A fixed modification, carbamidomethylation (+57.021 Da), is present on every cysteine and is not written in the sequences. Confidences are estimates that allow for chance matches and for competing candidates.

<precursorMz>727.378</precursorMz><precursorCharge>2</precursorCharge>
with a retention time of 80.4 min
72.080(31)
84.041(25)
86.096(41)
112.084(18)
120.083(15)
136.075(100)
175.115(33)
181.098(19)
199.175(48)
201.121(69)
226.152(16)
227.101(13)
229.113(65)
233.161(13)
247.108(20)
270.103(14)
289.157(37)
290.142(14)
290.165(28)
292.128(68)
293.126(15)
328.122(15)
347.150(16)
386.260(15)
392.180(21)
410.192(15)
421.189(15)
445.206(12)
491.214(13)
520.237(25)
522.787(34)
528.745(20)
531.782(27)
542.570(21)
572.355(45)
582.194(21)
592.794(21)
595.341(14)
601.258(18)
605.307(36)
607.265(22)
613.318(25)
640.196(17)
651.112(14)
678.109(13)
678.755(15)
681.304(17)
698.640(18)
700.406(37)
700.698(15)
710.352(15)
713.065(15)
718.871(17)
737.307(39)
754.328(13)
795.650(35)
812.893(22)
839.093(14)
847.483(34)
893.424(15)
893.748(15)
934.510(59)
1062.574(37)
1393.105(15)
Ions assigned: 175.115 y1 +R; 289.157 y2 +N; 572.355 y5 +GLL; 700.406 y6 +Q; 847.483 y7 +F; 934.510 y8 +S; 1062.574 y9 +Q; 531.782 y9 2+; 613.318 y10 2+ +Y; 229.113 b2 +DL; 392.180 b3 +Y; 520.237 b4 +Q; 607.265 b5 +S; 754.328 b6 +F; 522.787 y9-H2O 2+; 737.307 b6-NH3; 201.121 a2; 718.871 precursor-NH3 2+; 292.128 internal-YQ; 86.096 Imm-L/I; 120.083 Imm-F; 136.075 Imm-Y
Proposed peptides:
1. DLYQSFQGLLNR	near certain, 99%
Chemical formula: C65H100N18O20
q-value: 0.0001
Neutral mass: 1452.741 Da

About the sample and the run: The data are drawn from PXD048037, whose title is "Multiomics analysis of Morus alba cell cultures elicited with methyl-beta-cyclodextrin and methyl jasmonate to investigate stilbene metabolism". The sample analysed here came from Morus alba. Sample conditions: material: suspension culture cells; extract: total protein, phenol extraction, tryptic digest. Peptides were generated by digestion with trypsin. Measured on 6550 iFunnel Q-TOF LC/MS (CID).